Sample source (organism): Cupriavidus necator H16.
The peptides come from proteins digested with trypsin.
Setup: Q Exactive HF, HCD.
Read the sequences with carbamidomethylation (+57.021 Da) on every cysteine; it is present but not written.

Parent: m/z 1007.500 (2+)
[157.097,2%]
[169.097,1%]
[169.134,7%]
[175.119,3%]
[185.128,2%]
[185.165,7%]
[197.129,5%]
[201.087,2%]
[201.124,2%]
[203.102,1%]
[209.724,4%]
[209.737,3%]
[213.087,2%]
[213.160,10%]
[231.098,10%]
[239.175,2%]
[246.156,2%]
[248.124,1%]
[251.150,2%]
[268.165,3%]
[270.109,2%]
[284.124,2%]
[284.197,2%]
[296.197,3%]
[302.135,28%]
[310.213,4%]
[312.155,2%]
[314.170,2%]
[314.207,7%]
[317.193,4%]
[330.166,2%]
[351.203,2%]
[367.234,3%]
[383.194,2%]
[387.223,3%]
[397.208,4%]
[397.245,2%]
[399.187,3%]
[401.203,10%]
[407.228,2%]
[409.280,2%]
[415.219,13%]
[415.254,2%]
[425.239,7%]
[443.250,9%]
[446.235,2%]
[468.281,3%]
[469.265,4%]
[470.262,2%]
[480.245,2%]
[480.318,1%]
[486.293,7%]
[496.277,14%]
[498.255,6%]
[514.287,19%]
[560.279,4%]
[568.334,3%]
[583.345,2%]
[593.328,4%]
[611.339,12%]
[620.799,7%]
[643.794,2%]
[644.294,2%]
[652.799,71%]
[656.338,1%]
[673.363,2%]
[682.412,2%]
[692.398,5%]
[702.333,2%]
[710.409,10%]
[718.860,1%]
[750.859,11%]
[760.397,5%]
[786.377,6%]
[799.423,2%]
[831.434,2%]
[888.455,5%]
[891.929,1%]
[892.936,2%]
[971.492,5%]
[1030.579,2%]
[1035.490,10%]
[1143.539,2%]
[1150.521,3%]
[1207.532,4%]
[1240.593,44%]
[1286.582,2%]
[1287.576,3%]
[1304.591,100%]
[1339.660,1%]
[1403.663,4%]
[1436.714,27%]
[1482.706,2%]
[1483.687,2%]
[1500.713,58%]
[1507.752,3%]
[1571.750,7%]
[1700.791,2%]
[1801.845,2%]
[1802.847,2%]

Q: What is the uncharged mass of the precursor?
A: Mass (neutral) 2012.985 Da, computed as (m/z − 1.00728) × 2.

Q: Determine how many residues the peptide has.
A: Peptide length = 20 residues.

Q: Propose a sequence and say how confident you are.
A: {"LVTEAPVPGDM(+15.99)GASINEAAR": 0.99}

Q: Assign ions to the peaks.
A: 169.097 AP internal | 169.134 PV-CO internal | 175.119 y1+ | 185.165 a2+ | 197.129 PV internal | 201.087 EA internal | 201.124 VT internal | 203.102 TE-CO internal | 213.087 TE-H2O internal | 213.160 b2+ | 231.098 TE internal | 246.156 y2+ | 268.165 APV internal | 270.109 PGD internal | 284.124 TEA-H2O internal | 296.197 b3-H2O+ | 302.135 TEA internal | 312.155 VTE-H2O internal | 314.207 b3+ | 317.193 y3+ | 330.166 VTE internal | 351.203 PVPG internal | 397.208 EAPV internal | 399.187 TEAP internal | 401.203 VTEA internal | 415.254 a4+ | 425.239 b4-H2O+ | 443.250 b4+ | 446.235 y4+ | 486.293 a5+ | 496.277 b5-H2O+ | 514.287 b5+ | 560.279 y5+ | 583.345 a6+ | 593.328 b6-H2O+ | 611.339 b6+ | 620.799 y13-CH4SO++ | 643.794 y13-H2O++ | 644.294 y13-H2O++ iso1 | 652.799 y13++ | 656.338 y6-NH3+ | 673.363 y6+ | 682.412 a7+ | 692.398 b7-H2O+ | 702.333 y14++ | 710.409 b7+ | 718.860 y15-CH4SO++ | 750.859 y15++ | 760.397 y7+ | 786.377 y16++ | 831.434 y8+ | 888.455 y9+ | 971.492 y10-CH4SO+ | 1035.490 y10+ | 1143.539 y12-CH4SO+ | 1150.521 y11+ | 1207.532 y12+ | 1240.593 y13-CH4SO+ | 1286.582 y13-H2O+ | 1287.576 y13-H2O+ iso1 | 1304.591 y13+ | 1339.660 y14-CH4SO+ | 1403.663 y14+ | 1436.714 b15-H2O+ | 1482.706 y15-H2O+ | 1483.687 y15-NH3+ | 1500.713 y15+ | 1507.752 y16-CH4SO+ | 1571.750 y16+ | 1700.791 y17+ | 1801.845 y18+ | 1802.847 y18+ iso1

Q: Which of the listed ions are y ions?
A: y1, y2, y3, y4, y5, y6, y7, y8, y9, y10, y11, y12, y13, y14, y15, y16, y17 and y18.

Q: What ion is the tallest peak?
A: The peak at m/z 1304.591 is y13+: the last 13 residues (PGDMGASINEAAR), charge 1+.

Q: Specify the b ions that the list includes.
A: b2, b3, b4, b5, b6 and b7.

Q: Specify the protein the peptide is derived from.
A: Universal stress protein (H16_A3519, Q0K5Z3), residues 90 to 109.